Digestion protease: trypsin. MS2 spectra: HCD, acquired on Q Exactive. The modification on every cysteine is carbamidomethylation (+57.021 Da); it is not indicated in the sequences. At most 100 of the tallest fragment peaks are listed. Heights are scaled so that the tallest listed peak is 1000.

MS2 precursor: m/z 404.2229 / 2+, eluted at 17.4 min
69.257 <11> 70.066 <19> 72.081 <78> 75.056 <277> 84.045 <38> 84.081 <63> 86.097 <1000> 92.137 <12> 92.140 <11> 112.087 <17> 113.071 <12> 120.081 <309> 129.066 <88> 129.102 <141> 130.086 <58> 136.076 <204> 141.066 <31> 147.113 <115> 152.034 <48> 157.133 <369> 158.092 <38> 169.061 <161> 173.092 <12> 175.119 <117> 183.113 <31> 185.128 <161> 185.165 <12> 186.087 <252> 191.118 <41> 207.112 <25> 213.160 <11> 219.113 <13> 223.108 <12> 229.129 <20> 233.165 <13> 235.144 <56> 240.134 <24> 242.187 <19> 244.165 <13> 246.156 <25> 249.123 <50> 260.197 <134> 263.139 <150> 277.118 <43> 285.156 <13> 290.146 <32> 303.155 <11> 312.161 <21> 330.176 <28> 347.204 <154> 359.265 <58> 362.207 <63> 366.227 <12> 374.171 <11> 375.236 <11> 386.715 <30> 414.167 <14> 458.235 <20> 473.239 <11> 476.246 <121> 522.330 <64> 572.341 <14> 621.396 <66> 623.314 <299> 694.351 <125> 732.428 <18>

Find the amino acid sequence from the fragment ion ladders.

A precursor at m/z 404.2229 with charge 2+ means a neutral mass of 806.431 Da.

y ions, from the C-terminus, starting at water plus a proton (19.018):
y1 175.119: +156.101 = R
y2 246.156: +71.037 = A
y3 347.204: +101.048 = T
y4 476.246: +129.042 = E
y5 623.314: +147.068 = F
y6 694.351: +71.037 = A
Delta mass, final y ion to intact peptide (MH+): 113.09 = L/I

Record: peptide LAFETAR, matched; mass 806.429 Da, calculated. The masses do not tell L from I, so that choice is not read from the ladders.

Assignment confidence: firm, 99%
Assignments:
mz,ion
86.097,L/I immonium
157.133,a2
120.081,F immonium
623.314,y5
185.128,b2
347.204,y3
694.351,y6
476.246,y4
175.119,y1
249.123,internal-FE-CO
277.118,internal-FE
191.118,internal-AF-CO
158.092,y1-NH3
84.045,E-H2O immonium
330.176,y3-NH3
246.156,y2
312.161,y5 2+
229.129,y2-NH3
458.235,y4-H2O
112.087,R-NH3 immonium
219.113,internal-AF
173.092,internal-TA
303.155,y5-H2O 2+